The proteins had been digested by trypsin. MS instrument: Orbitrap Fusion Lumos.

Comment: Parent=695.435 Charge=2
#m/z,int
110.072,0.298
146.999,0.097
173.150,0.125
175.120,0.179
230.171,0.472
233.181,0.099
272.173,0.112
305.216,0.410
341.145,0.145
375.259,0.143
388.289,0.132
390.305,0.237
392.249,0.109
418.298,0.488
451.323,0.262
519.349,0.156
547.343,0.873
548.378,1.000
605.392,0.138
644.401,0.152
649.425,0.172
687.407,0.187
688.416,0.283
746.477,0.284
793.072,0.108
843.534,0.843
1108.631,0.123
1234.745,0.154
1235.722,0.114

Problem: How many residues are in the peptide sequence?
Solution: Peptide length = 7 residues.

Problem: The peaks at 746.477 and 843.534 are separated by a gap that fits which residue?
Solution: The match is proline (P): gap 97.057, residue mass 97.053.

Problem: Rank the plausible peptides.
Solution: [+304.2071]-LEPPTPK[+304.2071]
Match probability: 99%

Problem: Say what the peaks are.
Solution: 548.378 -> y2, 547.343 -> b2, 843.534 -> y5, 418.298 -> b1, 305.216 -> intact tag, 746.477 -> y4, 451.323 -> y1, 390.305 -> a1, 649.425 -> y3, 519.349 -> a2, 644.401 -> b3